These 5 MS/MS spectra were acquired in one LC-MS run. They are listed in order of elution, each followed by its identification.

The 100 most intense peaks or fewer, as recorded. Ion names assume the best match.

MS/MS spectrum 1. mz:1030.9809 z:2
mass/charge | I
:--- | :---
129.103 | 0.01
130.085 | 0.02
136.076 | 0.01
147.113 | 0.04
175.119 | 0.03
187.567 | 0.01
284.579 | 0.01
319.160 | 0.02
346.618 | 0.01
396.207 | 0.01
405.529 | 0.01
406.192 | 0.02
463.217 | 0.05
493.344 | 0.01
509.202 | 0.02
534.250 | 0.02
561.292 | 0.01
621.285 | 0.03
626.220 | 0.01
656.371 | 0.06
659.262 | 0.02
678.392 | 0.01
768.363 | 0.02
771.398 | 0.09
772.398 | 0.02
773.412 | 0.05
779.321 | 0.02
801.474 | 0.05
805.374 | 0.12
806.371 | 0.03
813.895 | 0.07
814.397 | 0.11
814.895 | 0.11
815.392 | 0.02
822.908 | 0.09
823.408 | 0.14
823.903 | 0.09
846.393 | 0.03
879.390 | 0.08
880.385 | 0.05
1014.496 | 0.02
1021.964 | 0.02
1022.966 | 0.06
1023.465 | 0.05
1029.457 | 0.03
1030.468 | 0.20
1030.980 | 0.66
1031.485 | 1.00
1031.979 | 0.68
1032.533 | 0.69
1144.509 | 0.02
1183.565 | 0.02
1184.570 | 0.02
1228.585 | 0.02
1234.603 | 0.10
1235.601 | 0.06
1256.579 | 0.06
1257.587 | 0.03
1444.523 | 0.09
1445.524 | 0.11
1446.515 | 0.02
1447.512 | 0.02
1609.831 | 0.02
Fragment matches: 147.113 is y1 +K; 319.160 is y3 +GD; 406.192 is y4 +S; 463.217 is y5 +G; 534.250 is y6 +A; 621.285 is y7 +S; 805.374 is y9 +PS; 1256.579 is b12; 129.103 is y1-H2O; 130.085 is y1-NH3; 1014.496 is y11-H2O; 1228.585 is a12; 1021.964 is prec-H2O++; 1030.980 is prec++; 806.371 is y9 M+1; 1031.485 is prec++ M+1; 1031.979 is prec++ M+2; 1257.587 is b12 M+1
Top candidate: VVGDRENGSDNLPSSAGSGDK
Certainty: strong
Error: +3.2 ppm | Intensity explained: 50% | Bond coverage: 7 of 20 | Measured neutral mass: 2059.947 Da

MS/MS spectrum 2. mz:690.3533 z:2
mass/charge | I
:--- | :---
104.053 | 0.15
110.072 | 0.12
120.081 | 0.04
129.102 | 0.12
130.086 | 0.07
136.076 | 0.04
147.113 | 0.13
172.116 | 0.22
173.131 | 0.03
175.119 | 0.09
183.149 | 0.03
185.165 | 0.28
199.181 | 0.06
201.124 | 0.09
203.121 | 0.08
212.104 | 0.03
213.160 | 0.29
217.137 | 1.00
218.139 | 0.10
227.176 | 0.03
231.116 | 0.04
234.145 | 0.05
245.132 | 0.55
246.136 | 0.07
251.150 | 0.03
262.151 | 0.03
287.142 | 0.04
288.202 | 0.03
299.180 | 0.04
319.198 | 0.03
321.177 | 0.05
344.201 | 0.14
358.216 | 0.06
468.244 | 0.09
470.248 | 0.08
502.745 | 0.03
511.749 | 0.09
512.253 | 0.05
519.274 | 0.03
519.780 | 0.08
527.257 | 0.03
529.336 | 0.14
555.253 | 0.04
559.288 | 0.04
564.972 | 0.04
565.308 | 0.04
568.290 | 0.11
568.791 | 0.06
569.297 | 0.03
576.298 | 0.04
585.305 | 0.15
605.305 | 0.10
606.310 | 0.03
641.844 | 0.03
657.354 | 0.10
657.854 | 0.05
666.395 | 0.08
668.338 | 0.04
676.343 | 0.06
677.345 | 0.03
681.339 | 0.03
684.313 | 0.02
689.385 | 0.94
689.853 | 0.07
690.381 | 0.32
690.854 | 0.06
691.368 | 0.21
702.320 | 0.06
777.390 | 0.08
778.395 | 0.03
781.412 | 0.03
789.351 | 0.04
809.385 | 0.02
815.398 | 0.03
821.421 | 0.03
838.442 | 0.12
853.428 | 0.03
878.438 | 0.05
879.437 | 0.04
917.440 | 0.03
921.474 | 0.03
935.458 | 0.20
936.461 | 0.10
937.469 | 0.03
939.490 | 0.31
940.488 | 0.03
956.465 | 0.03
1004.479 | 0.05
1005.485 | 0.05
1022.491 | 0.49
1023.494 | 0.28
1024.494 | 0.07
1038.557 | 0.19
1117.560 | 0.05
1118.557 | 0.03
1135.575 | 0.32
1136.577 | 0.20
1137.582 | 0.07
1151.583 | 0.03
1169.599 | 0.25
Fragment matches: 147.113 is y1 +K; 234.145 is y2 +S; 321.177 is y3 +S; 468.244 is y4 +F; 605.305 is y5 +H; 676.343 is y6 +A; 777.390 is y7 +T; 878.438 is y8 +T; 935.458 is y9 +G; 1022.491 is y10 +S; 511.749 is y10++; 1135.575 is y11 +I; 568.290 is y11++; 245.132 is b2 +MI; 358.216 is b3 +I; 129.102 is y1-H2O; 130.086 is y1-NH3; 917.440 is y9-H2O; 1004.479 is y10-H2O; 502.745 is y10-H2O++; 1117.560 is y11-H2O; 559.288 is y11-H2O++; 585.305 is b6-H2O; 217.137 is a2; 199.181 is internal II-CO; 201.124 is internal IS; 227.176 is internal II; 104.053 is immonium M; 110.072 is immonium H; 120.081 is immonium F; 218.139 is a2 M+1; 246.136 is b2 M+1; 512.253 is y10++ M+1; 568.791 is y11++ M+1; 569.297 is y11++ M+2; 606.310 is y5 M+1; 677.345 is y6 M+1; 778.395 is y7 M+1; 879.437 is y8 M+1; 936.461 is y9 M+1; 937.469 is y9 M+2; 1005.485 is y10-H2O M+1; 1023.494 is y10 M+1; 1024.494 is y10 M+2; 1118.557 is y11-H2O M+1; 1136.577 is y11 M+1; 1137.582 is y11 M+2
Top candidate: MIISGTTAHFSSK
Certainty: very strong
Error: +0.4 ppm | Intensity explained: 52% | Bond coverage: 11 of 12 | Measured neutral mass: 1378.692 Da

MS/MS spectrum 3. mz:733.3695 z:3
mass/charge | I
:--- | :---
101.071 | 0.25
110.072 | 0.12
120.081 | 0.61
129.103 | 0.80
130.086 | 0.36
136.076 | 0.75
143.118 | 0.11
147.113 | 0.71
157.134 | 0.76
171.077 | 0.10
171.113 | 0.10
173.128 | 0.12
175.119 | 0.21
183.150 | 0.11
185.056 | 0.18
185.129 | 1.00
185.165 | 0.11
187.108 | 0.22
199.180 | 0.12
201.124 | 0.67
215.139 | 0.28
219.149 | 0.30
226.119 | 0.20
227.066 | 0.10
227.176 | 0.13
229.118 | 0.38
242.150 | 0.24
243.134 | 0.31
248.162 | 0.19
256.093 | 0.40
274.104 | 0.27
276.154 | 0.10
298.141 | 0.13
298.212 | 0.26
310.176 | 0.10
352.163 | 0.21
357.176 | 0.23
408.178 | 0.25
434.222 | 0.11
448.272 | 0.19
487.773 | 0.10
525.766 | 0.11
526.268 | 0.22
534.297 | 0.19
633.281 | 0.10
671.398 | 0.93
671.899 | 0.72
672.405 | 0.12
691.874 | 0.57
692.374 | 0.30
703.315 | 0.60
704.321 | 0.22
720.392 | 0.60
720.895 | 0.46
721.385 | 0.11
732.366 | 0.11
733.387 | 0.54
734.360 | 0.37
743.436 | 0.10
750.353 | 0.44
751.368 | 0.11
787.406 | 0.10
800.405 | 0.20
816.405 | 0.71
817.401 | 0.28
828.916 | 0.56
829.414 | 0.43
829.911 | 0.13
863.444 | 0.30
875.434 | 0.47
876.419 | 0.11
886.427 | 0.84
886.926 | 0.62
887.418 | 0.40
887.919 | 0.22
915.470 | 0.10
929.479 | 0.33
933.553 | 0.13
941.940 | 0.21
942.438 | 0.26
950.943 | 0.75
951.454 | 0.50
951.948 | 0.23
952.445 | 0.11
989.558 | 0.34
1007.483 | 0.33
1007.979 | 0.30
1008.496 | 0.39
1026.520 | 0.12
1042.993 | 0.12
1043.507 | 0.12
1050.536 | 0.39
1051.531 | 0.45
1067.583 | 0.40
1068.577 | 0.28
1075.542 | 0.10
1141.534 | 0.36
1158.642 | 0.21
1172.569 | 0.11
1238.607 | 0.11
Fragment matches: 147.113 is y1 +K; 248.162 is y2 +T; 691.874 is y13++; 720.392 is y14++ +G; 800.405 is y15++ +C(cam); 828.916 is y16++ +G; 886.427 is y17++ +D; 950.943 is y18++ +E; 1007.483 is y19++ +L; 185.129 is b2 +LA; 298.212 is b3 +L; 129.103 is y1-H2O; 130.086 is y1-NH3; 941.940 is y18-H2O++; 157.134 is a2; 120.081 is immonium F; 692.374 is y13++ M+1; 720.895 is y14++ M+1; 829.414 is y16++ M+1; 829.911 is y16++ M+2; 886.926 is y17++ M+1; 942.438 is y18-H2O++ M+1; 1007.979 is y19++ M+1
Top candidate: LALEDGC(cam)GPGPGPPRELSFTK
Certainty: strong
Error: +1.3 ppm | Intensity explained: 36% | Bond coverage: 9 of 20 | Measured neutral mass: 2197.087 Da

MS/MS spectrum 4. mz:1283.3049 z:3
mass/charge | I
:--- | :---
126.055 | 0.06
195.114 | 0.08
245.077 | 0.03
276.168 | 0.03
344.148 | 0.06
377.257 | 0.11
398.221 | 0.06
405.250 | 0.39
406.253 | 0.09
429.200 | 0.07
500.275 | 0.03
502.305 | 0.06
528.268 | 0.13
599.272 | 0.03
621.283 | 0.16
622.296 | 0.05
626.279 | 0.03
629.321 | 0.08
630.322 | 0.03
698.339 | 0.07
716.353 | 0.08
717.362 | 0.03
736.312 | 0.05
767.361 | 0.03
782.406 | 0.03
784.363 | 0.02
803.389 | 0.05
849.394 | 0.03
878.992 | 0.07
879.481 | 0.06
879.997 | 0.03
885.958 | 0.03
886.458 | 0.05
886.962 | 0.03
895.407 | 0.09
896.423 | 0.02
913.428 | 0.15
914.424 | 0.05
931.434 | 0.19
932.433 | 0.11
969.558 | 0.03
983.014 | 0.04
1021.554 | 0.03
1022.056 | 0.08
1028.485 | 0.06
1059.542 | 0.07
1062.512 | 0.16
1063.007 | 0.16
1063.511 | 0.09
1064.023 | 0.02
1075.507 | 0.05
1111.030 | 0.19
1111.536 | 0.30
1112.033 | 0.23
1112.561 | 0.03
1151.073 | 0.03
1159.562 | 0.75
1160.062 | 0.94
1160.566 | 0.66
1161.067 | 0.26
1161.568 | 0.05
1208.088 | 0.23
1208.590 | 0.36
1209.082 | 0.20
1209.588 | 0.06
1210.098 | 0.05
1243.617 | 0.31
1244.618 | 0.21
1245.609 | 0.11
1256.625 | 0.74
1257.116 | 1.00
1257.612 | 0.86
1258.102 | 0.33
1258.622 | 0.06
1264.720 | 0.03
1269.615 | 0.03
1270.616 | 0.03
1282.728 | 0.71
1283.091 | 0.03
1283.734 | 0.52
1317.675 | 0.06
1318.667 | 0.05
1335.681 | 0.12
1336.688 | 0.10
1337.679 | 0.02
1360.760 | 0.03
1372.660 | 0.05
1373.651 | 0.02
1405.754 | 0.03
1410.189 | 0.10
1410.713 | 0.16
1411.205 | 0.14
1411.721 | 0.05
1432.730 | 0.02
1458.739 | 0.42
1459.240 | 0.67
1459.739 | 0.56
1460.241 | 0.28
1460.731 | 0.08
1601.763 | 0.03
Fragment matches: 276.168 is y2 +TR; 621.283 is y5 +SEE; 736.312 is y6 +D; 849.394 is y7 +L; 1059.542 is y9 +PI; 1243.617 is y11 +PS; 1372.660 is y12 +E; 1601.763 is y14 +TQ; 1062.512 is y19++; 1111.030 is y20++ +P; 1159.562 is y21++ +P; 1208.088 is y22++ +P; 1256.625 is y23++ +P; 1410.189 is y26++ +PPL; 1458.739 is y27++ +P; 429.200 is b4; 528.268 is b5 +V; 629.321 is b6 +T; 716.353 is b7 +S; 803.389 is b8 +S; 931.434 is b9 +Q; 1028.485 is b10 +P; 1335.681 is b13 +PPL; 1432.730 is b14 +P; 698.339 is b7-H2O; 913.428 is b9-H2O; 1317.675 is b13-H2O; 500.275 is a5; 195.114 is internal PP; 245.077 is internal DE; 344.148 is internal DEV; 405.250 is internal PPPL; 502.305 is internal PPPLP; 406.253 is internal PPPL M+1; 630.322 is b6 M+1; 717.362 is b7 M+1; 914.424 is b9-H2O M+1; 932.433 is b9 M+1; 1063.007 is y19++ M+1; 1063.511 is y19++ M+2; 1111.536 is y20++ M+1; 1112.033 is y20++ M+2; 1160.062 is y21++ M+1; 1160.566 is y21++ M+2; 1161.067 is y21++ M+3; 1208.590 is y22++ M+1; 1209.082 is y22++ M+2; 1209.588 is y22++ M+3; 1244.618 is y11 M+1; 1257.116 is y23++ M+1; 1257.612 is y23++ M+2; 1318.667 is b13-H2O M+1; 1336.688 is b13 M+1; 1459.240 is y27++ M+1; 1459.739 is y27++ M+2; 1460.241 is y27++ M+3
Top candidate: ALDEVTSSQPPPLPPPPPPAQETQEPSPILDSEETR as its M+1 isotope
Certainty: strong
Intensity explained: 78% | Bond coverage: 20 of 35 | Measured neutral mass: 3846.893 Da (M+1 peak)

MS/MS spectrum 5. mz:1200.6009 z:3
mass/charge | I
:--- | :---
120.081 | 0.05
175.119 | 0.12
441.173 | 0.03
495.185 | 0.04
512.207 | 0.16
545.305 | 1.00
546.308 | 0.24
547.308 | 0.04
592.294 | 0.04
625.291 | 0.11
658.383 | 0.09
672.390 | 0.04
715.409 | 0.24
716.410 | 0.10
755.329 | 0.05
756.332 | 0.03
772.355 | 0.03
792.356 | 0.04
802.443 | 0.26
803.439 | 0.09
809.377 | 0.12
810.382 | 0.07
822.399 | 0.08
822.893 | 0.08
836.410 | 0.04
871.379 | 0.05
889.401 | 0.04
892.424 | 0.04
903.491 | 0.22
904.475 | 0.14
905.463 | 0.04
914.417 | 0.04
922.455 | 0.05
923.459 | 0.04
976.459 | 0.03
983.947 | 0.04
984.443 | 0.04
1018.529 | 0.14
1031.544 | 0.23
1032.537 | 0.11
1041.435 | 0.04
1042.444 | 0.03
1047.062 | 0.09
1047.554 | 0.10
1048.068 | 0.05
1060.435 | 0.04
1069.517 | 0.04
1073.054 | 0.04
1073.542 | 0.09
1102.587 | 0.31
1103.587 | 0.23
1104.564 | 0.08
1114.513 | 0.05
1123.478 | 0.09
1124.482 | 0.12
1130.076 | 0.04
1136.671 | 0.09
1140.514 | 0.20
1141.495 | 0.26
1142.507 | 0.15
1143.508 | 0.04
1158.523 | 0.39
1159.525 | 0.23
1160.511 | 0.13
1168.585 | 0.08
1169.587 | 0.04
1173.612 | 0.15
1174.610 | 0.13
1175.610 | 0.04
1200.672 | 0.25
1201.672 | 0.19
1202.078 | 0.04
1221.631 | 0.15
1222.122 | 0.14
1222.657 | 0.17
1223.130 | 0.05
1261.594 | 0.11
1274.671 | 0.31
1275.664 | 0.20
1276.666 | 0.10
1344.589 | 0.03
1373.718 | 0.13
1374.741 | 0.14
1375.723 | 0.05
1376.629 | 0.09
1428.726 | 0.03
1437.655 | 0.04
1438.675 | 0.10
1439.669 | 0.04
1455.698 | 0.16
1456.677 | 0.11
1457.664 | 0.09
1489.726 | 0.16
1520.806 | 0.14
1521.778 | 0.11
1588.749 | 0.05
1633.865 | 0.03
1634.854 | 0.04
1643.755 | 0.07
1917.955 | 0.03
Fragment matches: 175.119 is y1 +R; 545.305 is y5; 658.383 is y6 +L; 715.409 is y7 +G; 802.443 is y8 +S; 903.491 is y9 +T; 1031.544 is y10 +Q; 1102.587 is y11 +A; 1173.612 is y12 +A; 1274.671 is y13 +T; 1373.718 is y14 +V; 1520.806 is y15 +F; 1633.865 is y16 +L; 1073.054 is y21++; 1221.631 is y24++ +PSL; 871.379 is b9; 1158.523 is b12 +STV; 1455.698 is b15 +PSL; 1041.435 is b11-H2O; 1140.514 is b12-H2O; 1141.495 is b12-NH3; 1438.675 is b15-NH3; 441.173 is internal PDNN; 512.207 is internal PDNNA; 625.291 is internal PDNNAL; 120.081 is immonium F; 546.308 is y5 M+1; 547.308 is y5 M+2; 716.410 is y7 M+1; 1042.444 is b11-H2O M+1; 1103.587 is y11 M+1; 1142.507 is b12-NH3 M+1; 1143.508 is b12-NH3 M+2; 1159.525 is b12 M+1; 1174.610 is y12 M+1; 1175.610 is y12 M+2; 1222.122 is y24++ M+1; 1275.664 is y13 M+1; 1276.666 is y13 M+2; 1439.669 is b15-NH3 M+1; 1634.854 is y16 M+1
Top candidate: LGC(cam)SPANGNSTVPSLPDNNALFVTAAQTSGLPSSVR
Certainty: very strong
Error: +3.4 ppm | Intensity explained: 60% | Bond coverage: 16 of 35 | Measured neutral mass: 3598.781 Da

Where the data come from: This sample is of Homo sapiens origin. Conditions of this sample: material: cell line; strain: SKOV3IP1. The digest was prepared with trypsin. Dissociation method: HCD.